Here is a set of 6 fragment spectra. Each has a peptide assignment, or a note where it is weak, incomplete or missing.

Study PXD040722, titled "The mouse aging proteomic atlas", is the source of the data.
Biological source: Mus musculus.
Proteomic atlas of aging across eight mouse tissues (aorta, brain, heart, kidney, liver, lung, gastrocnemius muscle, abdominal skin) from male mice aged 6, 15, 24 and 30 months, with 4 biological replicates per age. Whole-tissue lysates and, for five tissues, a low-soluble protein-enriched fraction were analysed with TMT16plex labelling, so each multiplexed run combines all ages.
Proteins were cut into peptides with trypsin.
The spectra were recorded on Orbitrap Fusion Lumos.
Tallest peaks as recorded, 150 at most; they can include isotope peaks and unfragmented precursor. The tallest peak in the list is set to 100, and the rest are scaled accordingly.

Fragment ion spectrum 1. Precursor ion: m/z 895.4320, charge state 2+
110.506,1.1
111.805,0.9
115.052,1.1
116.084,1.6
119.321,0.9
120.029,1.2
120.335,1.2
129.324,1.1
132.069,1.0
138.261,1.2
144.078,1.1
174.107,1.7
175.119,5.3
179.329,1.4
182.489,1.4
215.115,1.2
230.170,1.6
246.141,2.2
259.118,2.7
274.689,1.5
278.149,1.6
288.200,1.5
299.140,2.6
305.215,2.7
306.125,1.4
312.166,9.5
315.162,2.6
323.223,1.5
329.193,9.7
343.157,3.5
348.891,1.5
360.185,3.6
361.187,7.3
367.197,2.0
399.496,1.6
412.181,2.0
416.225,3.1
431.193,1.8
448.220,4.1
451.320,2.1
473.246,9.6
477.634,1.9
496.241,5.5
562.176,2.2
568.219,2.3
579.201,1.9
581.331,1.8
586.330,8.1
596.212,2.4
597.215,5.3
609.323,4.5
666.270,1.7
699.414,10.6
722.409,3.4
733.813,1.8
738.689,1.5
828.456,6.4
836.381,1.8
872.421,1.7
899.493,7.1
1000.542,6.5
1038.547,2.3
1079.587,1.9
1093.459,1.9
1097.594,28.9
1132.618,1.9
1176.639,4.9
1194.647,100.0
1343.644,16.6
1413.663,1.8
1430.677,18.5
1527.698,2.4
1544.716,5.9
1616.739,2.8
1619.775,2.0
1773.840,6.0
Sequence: no confident match

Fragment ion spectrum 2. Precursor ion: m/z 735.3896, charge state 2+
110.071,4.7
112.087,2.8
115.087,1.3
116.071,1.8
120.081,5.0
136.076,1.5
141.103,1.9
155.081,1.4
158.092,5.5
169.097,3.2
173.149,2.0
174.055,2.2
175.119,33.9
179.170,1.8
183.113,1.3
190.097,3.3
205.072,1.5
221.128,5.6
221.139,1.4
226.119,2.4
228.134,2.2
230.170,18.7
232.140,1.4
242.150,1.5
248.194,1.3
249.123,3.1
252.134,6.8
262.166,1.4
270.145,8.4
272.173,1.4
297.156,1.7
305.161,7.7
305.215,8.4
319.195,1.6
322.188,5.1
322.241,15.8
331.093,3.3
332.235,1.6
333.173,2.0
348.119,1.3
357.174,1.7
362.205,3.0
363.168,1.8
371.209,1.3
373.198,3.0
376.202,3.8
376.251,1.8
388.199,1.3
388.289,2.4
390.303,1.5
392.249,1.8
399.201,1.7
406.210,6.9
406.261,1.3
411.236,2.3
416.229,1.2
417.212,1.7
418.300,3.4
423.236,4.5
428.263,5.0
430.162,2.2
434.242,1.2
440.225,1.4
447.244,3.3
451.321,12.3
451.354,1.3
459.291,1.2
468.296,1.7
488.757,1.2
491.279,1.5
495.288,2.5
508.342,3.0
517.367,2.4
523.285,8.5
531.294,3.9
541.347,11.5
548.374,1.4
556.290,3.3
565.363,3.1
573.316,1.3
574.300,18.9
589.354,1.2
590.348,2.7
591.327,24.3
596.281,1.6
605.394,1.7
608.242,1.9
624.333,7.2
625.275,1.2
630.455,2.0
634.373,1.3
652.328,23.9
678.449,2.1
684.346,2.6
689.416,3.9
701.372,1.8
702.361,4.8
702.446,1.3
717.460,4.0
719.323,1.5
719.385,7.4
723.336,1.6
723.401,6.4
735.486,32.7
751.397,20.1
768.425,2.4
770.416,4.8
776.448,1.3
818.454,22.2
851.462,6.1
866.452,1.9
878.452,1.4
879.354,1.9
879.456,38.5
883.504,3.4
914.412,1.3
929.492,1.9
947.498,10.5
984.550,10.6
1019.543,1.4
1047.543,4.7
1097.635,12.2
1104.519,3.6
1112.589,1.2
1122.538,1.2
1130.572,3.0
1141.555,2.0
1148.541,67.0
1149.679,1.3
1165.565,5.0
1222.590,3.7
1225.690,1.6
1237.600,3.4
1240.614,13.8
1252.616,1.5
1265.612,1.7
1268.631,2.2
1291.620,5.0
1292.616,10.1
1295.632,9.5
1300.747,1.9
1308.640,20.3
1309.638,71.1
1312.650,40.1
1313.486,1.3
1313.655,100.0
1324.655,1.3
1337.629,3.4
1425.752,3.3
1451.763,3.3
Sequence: no reliable match

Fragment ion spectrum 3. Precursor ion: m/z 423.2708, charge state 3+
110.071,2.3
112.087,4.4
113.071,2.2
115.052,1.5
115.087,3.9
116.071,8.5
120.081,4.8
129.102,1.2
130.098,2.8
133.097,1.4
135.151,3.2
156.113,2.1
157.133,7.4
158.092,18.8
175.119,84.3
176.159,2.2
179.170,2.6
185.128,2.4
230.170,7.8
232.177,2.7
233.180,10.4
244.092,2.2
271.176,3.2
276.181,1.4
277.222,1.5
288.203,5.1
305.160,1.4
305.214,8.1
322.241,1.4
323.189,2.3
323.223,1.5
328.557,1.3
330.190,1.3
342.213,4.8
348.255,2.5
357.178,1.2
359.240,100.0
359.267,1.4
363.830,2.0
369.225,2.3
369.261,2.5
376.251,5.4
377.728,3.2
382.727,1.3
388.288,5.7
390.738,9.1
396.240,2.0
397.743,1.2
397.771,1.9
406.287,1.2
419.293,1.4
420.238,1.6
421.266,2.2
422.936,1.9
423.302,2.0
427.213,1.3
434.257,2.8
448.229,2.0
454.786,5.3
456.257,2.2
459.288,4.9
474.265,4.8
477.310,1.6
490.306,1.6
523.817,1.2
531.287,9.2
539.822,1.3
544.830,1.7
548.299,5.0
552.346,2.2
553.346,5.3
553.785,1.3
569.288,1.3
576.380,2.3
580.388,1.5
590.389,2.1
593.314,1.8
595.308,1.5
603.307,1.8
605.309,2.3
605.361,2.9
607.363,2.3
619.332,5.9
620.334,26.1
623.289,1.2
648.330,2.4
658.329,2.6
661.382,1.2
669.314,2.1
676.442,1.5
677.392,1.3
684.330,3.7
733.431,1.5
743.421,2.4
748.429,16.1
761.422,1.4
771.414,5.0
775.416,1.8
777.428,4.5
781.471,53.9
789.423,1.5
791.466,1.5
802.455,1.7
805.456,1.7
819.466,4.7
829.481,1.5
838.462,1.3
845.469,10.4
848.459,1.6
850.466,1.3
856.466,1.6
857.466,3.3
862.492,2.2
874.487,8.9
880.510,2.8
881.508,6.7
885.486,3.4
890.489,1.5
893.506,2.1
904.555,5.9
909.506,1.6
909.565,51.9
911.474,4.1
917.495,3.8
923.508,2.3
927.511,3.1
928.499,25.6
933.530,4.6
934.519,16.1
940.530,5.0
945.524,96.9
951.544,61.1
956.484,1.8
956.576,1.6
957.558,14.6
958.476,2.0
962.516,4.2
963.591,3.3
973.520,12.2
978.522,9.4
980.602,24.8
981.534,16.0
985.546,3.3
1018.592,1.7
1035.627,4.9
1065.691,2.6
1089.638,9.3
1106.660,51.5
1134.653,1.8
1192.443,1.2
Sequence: not identified

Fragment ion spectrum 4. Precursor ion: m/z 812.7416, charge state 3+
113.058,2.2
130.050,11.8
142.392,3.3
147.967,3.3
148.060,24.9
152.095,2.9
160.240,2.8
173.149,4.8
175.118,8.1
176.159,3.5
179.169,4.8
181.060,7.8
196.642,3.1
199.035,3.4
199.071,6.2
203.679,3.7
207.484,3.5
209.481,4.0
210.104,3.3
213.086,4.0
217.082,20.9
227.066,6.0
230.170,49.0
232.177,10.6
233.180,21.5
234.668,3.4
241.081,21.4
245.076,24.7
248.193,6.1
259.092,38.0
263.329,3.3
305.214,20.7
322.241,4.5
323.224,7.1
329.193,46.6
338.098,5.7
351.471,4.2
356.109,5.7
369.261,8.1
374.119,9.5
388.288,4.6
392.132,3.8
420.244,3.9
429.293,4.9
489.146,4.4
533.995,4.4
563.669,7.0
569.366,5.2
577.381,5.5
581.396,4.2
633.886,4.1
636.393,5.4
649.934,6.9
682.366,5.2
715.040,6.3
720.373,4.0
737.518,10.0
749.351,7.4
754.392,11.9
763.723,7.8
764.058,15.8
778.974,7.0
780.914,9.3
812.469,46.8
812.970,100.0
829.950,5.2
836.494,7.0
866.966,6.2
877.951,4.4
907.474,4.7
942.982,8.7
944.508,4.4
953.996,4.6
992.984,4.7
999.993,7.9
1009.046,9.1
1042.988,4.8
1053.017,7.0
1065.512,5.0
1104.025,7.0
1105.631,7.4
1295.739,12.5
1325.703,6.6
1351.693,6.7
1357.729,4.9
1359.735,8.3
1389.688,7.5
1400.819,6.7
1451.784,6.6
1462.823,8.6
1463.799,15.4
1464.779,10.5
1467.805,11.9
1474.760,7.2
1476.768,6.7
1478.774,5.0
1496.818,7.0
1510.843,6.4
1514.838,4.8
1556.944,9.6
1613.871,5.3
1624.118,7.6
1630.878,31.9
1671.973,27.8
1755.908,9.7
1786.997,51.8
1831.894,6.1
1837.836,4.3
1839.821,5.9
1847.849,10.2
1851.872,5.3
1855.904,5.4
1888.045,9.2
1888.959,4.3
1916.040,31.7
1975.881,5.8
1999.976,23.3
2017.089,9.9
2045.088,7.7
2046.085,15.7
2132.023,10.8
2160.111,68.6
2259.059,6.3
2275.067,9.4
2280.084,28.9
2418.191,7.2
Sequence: not identified

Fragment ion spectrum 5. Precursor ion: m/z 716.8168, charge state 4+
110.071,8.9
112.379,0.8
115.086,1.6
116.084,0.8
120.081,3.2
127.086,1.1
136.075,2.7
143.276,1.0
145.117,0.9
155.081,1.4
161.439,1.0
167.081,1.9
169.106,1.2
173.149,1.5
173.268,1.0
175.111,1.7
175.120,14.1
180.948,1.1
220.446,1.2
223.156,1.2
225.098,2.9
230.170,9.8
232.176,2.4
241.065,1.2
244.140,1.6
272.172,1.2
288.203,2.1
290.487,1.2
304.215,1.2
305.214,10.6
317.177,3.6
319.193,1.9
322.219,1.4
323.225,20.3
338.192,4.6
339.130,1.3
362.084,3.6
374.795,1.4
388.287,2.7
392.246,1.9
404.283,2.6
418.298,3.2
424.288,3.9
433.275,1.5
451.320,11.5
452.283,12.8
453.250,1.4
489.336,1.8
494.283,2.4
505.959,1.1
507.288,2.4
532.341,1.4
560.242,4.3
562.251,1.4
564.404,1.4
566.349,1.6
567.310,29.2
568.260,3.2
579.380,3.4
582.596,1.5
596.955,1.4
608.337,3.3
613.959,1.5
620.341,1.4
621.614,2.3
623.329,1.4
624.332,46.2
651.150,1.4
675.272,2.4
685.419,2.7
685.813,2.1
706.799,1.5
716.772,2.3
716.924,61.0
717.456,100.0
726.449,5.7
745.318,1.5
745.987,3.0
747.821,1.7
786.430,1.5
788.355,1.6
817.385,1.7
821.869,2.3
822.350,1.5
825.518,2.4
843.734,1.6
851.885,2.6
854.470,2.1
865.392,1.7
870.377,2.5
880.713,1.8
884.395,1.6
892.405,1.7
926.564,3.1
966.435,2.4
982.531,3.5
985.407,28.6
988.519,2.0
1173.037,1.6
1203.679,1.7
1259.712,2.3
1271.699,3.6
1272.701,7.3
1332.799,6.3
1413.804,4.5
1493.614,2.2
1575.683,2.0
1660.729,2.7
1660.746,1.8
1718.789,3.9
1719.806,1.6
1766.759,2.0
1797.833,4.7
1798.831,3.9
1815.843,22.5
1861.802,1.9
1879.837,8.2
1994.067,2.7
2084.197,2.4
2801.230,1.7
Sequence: no peptide assigned

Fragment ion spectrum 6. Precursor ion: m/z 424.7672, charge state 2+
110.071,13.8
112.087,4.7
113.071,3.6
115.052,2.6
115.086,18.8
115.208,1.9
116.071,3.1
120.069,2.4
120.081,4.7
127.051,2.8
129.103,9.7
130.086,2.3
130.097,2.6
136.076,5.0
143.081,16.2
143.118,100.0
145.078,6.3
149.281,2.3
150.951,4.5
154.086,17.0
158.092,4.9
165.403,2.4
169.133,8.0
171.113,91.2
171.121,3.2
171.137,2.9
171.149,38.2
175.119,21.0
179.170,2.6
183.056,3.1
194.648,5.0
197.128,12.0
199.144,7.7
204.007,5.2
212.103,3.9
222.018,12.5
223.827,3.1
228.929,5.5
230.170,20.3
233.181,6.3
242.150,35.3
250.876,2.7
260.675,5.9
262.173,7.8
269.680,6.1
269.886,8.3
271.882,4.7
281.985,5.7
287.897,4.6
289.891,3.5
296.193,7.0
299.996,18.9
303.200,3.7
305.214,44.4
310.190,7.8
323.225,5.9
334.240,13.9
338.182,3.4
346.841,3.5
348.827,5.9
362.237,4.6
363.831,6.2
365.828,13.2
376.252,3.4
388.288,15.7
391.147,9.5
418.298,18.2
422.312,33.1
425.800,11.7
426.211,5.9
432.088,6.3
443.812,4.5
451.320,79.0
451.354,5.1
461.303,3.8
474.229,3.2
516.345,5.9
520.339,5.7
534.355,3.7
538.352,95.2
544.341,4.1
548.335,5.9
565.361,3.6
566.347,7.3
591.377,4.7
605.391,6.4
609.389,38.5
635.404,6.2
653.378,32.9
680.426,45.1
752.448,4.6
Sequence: none found